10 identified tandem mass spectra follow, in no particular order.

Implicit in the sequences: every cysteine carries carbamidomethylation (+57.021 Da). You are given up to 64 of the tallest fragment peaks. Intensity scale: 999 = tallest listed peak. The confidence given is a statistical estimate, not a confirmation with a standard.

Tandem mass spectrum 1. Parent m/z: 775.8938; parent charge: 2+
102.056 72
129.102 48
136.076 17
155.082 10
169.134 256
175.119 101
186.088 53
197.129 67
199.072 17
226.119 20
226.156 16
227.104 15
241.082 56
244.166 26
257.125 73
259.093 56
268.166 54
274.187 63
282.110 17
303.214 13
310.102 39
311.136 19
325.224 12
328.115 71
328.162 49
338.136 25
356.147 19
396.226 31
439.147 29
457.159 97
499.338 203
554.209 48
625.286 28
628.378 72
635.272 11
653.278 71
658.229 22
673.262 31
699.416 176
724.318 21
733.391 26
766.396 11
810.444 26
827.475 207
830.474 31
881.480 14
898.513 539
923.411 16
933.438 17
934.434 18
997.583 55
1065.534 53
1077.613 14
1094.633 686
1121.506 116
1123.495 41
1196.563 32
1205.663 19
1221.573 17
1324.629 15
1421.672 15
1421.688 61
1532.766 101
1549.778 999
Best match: [-17.0265]-QSEEPVAQAEPVKR (confident)
Mods: cyclisation to pyroglutamate on the N-terminus
Molecular formula: C66H107N19O24
Protein: Archaic translocase outer mitochondrial membrane 40 (Tb09.211.1240, Q38E31)
Peak labels:
mz,ion
1094.63,y10
898.51,y8
169.13,internal PV-28
827.48,y7
499.34,y4
699.42,y6
175.12,y1
457.16,b4
628.38,y5
102.06,E immonium
653.28,b6
328.12,b3
197.13,internal PV
259.09,internal EE
241.08,internal EE-18
997.58,y9
268.17,internal PVA
554.21,b5
310.10,b3-18
396.23,internal PVAQ
439.15,b4-18
625.29,a6
810.44,y7-17
338.14,internal EEP-18
724.32,b7
356.15,internal EEP
1205.66,y11-18
199.07,b2
923.41,b9
227.10,internal EP
1077.61,y10-17
881.48,y8-17
303.21,y2
325.22,internal PVK
635.27,b6-18

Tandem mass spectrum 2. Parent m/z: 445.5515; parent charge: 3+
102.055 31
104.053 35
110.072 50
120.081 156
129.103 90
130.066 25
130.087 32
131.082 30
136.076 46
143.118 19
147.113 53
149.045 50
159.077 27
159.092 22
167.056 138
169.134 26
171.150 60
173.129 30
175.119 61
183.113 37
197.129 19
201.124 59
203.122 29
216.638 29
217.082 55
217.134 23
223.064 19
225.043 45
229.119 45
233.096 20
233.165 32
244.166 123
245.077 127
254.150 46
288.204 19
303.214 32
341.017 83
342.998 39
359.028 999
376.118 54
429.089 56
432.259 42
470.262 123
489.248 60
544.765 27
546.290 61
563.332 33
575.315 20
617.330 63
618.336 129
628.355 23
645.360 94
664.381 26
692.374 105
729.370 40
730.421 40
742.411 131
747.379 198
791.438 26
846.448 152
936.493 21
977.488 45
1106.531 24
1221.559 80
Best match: LDEMVEWERK (confident)
Mods: none
Molecular formula: C58H91N15O19S
Protein: Sodium stibogluconate resistance protein (Tb07.27E10.660, Q57ZF5)
Peak labels:
mz,ion
747.38,y5
846.45,y6
618.34,y4
129.10,y1-18
1221.56,y9
489.25,y7^2+
201.12,a2
376.12,internal DEM
147.11,y1
977.49,y7
229.12,b2
432.26,y3
729.37,y5-18
104.05,M immonium
130.09,y1-17
303.21,y2
102.06,E immonium
544.77,y8-18^2+
1106.53,y8
159.09,W immonium

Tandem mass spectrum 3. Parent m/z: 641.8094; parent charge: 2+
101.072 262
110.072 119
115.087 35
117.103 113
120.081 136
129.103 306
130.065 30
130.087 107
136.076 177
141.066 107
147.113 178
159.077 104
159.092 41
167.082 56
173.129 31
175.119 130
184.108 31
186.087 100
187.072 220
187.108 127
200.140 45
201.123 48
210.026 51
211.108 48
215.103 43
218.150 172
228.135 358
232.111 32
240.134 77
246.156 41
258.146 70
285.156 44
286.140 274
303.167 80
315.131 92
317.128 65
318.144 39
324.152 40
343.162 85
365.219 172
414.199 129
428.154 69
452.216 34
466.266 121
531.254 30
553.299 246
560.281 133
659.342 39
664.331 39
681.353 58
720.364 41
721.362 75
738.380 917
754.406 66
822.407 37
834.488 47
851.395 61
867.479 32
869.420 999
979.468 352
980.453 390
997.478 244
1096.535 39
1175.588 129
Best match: ADVQMGQSTFAK (confident)
Mods: none
Molecular formula: C54H87N15O19S
Protein: SET domain-containing protein (Tb09.211.1620, Q38DZ4)
Peak labels:
mz,ion
869.42,y8
738.38,y7
980.45,y9-17
228.14,internal VQ
979.47,y9-18
129.10,y1-18
286.14,b3
101.07,Q immonium
553.30,y5
997.48,y9
187.07,b2
147.11,y1
218.15,y2
365.22,y3
120.08,F immonium
414.20,b4
187.11,internal DV-28
466.27,y4
130.09,y1-17
159.08,a2
186.09,internal GQ
343.16,internal DVQ
258.15,a3
317.13,internal QMG
681.35,y6
201.12,y2-17
200.14,y2-18
215.10,internal DV
720.36,y7-18
664.33,y6-17

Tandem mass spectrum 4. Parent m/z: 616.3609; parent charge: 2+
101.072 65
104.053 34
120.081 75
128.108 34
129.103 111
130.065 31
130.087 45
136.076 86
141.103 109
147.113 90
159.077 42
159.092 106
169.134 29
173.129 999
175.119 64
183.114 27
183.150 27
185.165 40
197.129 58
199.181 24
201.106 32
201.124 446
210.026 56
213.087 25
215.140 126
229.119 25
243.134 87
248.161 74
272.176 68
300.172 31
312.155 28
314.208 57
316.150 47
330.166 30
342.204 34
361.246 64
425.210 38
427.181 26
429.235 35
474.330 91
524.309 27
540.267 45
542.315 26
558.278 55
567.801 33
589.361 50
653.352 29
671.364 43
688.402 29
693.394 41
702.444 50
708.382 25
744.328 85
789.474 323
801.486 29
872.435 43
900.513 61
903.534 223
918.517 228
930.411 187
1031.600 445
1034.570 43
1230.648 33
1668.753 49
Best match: TVLESLDLLTK (confident)
Mods: none
Molecular formula: C55H98N12O19
Peak labels:
mz,ion
173.13,a2
201.12,b2
1031.60,y9
789.47,y7
918.52,y8
215.14,internal LT
129.10,y1-18
474.33,y4
147.11,y1
243.13,internal LE
248.16,y2
361.25,y3
900.51,y8-18
197.13,internal LT-18
314.21,b3
702.44,y6
589.36,y5
316.15,internal SLD
130.09,y1-17
429.24,internal VLES
342.20,internal VLE
330.17,internal LES
312.16,internal LES-18
183.11,b2-18
229.12,internal LD

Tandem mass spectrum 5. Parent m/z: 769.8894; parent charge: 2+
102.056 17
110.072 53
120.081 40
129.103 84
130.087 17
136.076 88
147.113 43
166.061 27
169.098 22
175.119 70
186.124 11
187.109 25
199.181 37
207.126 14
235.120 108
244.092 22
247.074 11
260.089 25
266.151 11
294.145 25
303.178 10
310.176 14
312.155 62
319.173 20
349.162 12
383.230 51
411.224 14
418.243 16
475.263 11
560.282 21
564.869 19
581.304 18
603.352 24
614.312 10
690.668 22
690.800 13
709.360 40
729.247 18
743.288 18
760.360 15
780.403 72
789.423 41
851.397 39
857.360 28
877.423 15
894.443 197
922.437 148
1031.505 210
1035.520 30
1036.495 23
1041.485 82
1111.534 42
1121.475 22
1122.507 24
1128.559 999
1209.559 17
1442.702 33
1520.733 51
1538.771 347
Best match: [-17.0265]-QSIVPHNAQYVGSR (confident)
Mods: cyclisation to pyroglutamate on the N-terminus
Molecular formula: C67H103N21O21
Protein: SEC7 domain-containing protein (Tb08.26N11.250, Q581Z8)
Peak labels:
mz,ion
1128.56,y10
1538.77,parent
1031.51,y9
894.44,y8
235.12,internal PH
136.08,Y immonium
780.40,y7
175.12,y1
312.16,b3
110.07,H immonium
383.23,a4
1111.53,y10-17
709.36,y6
294.15,b3-18
319.17,y3
581.30,y5
418.24,y4
877.42,y8-17
207.13,internal PH-28
411.22,b4
349.16,internal PHN
614.31,y11^2+

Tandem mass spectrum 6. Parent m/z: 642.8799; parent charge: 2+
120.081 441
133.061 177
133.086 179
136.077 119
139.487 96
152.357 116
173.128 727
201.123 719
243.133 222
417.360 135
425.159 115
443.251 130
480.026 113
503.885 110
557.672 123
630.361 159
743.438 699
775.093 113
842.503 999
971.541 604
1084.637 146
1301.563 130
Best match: SLLEVLVENLR (confident)
Mods: none
Molecular formula: C57H101N15O18
Protein: WHIM2 domain-containing protein (Tb10.70.1570, Q38B59)
Peak labels:
mz,ion
842.50,y7
173.13,a2
201.12,b2
743.44,y6
971.54,y8
243.13,internal LE
630.36,y5
1084.64,y9
443.25,b4

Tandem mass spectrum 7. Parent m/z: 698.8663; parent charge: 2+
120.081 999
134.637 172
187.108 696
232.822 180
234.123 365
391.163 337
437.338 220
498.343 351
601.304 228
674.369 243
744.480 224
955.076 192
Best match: NFEDFFVPLLR (probable)
Mods: none
Molecular formula: C68H97N15O17
Protein: Deoxyhypusine synthase regulatory subunit (DHSp, Q4GZD1)
Peak labels:
mz,ion
120.08,F immonium
234.12,a2
498.34,y4
391.16,b3
744.48,y6

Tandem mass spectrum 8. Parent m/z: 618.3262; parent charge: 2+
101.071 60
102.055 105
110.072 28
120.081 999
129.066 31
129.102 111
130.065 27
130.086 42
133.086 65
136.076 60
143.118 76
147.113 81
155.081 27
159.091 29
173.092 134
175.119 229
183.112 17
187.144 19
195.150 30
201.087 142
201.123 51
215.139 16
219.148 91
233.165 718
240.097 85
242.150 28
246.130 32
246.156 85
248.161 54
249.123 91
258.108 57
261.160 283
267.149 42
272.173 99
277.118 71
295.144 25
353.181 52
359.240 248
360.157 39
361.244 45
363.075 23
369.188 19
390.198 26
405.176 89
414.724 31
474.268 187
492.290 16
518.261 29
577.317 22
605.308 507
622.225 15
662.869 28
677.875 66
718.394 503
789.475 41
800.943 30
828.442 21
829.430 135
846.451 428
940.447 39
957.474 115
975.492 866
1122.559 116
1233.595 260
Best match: LFEQLMDLAR (confident)
Mods: none
Molecular formula: C55H90N14O16S
Protein: RING-type domain-containing protein (Tb10.61.0560, Q387T9)
Peak labels:
mz,ion
120.08,F immonium
975.49,y8
233.17,a2
605.31,y5
718.39,y6
846.45,y7
261.16,b2
359.24,y3
175.12,y1
474.27,y4
829.43,y7-17
1122.56,y9
957.47,y8-18
102.06,E immonium
249.12,internal FE-28
405.18,internal FEQ
240.10,internal EQ-18
246.16,y2
277.12,internal FE
101.07,Q immonium
258.11,internal EQ
360.16,internal LMD
414.72,y7-18^2+
518.26,b4
242.15,internal QL
390.20,b3
828.44,y7-18

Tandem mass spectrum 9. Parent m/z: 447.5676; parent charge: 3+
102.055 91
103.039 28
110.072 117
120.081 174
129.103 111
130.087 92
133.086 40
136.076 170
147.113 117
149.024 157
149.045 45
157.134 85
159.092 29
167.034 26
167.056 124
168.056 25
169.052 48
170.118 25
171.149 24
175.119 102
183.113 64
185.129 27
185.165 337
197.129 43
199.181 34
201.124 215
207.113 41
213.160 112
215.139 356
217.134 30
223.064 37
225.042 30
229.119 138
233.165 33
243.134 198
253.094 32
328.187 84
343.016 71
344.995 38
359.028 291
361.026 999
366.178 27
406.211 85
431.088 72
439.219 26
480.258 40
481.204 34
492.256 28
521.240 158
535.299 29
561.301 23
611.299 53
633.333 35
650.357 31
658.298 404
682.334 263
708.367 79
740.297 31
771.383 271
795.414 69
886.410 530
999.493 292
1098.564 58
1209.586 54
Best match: LEVIDIHDCVK (confident)
Mods: only the fixed ones
Molecular formula: C58H97N15O19S
Protein: Leucine-rich repeat protein (LRRP), putative (Tb04.5E12.40, Q580F0)
Peak labels:
mz,ion
886.41,y7
658.30,y5
215.14,a2
999.49,y8
771.38,y6
243.13,b2
521.24,y4
110.07,H immonium
147.11,y1
129.10,y1-18
130.09,y1-17
102.06,E immonium
406.21,y3
328.19,internal VID
1098.56,y9
1209.59,y10-18
481.20,internal DIHD
366.18,internal DIH

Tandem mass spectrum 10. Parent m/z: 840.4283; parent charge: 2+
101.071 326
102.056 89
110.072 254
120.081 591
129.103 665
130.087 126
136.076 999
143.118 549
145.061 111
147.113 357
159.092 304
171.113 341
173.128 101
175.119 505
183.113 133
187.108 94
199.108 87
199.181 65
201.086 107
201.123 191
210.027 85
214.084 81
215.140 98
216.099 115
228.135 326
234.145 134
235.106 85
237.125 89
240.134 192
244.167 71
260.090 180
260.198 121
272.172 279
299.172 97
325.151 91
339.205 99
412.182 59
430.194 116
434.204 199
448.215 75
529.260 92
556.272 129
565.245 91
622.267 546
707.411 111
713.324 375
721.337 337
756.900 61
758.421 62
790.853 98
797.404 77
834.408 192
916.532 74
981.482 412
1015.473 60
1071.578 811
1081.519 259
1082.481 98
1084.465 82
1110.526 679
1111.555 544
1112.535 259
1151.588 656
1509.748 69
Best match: AVSGDVGLFLVGSDESK (confident)
Mods: none
Molecular formula: C73H118N18O27
Protein: Alanine--tRNA ligase (Tb06.3D8.610, Q583T3)
Peak labels:
mz,ion
129.10,y1-18
1151.59,y11
120.08,F immonium
143.12,a2
622.27,y6
981.48,y9
147.11,y1
171.11,b2
721.34,y7
834.41,y8
240.13,b3-18
260.09,internal SGD
234.15,y2
130.09,y1-17
430.19,b5
529.26,b6
565.25,y5
102.06,E immonium
1509.75,y15
412.18,b5-18

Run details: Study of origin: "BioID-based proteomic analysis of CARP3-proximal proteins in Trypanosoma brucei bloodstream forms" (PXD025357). The biological source of the sample is Trypanosoma brucei. BioID streptavidin enrichment; short SDS-PAGE single band, reduction, alkylation, in-gel trypsin digest; nanoLC C18 108 min gradient on Q Exactive, positive mode, top-12 data-dependent HCD. Digestion was done with trypsin. The mass spectrometer used for acquisition was Q Exactive. These are deconvoluted peaks, so an ion of higher charge, the precursor included, can appear at its 1+ m/z.